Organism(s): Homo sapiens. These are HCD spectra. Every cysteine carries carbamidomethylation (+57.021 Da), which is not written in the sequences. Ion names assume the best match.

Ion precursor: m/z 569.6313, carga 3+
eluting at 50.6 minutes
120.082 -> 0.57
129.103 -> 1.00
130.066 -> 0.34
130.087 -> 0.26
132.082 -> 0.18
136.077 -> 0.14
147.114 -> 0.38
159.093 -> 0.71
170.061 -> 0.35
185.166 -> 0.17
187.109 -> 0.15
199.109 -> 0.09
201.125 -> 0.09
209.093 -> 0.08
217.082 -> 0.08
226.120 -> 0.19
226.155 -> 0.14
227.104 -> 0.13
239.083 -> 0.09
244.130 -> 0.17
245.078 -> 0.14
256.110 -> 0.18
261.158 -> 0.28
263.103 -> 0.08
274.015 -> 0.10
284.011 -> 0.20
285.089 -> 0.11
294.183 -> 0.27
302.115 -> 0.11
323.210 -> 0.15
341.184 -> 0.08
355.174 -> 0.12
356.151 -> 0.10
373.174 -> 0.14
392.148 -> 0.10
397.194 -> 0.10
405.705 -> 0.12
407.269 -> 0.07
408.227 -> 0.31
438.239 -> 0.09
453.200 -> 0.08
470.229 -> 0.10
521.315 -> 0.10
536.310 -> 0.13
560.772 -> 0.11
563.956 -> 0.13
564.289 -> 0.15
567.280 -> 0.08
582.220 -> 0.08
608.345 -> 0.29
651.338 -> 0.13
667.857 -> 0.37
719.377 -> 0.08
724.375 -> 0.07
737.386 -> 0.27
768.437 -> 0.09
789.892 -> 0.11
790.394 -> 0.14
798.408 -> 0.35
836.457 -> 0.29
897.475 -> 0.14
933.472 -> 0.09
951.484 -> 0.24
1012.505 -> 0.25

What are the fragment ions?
{"y1 +K": 147.11, "y2 +F": 294.18, "y3 +L": 407.27, "y4 +E": 536.31, "y5 +D": 651.34, "y6 +F": 798.41, "y7 +V": 897.48, "y8 +D": 1012.51, "y11^2+ +PPK": 667.86, "y13^2+ +DE": 789.89, "b2 +KD": 244.13, "b3 +E": 373.17, "b4 +P": 470.23, "b5 +P": 567.28, "b7^2+ +KD": 405.71, "y1-H2O": 129.10, "y1-NH3": 130.09, "b2-H2O": 226.12, "b2-NH3": 227.10, "b3-NH3": 356.15, "b4-NH3": 453.20, "b7-NH3^2+": 397.19, "precursor-NH3^3+": 563.96, "internal-PPK": 323.21, "internal-PKD": 341.18, "internal-FDE": 392.15, "internal-PPKD": 438.24, "imm(F)": 120.08, "precursor-NH3^3+ isotope": 564.29, "y13^2+ isotope": 790.39}

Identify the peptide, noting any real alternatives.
{"KDEPPKDVFDELFK": "almost certain"}

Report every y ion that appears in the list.
y1, y2, y3, y4, y5, y6, y7, y8, y11 and y13.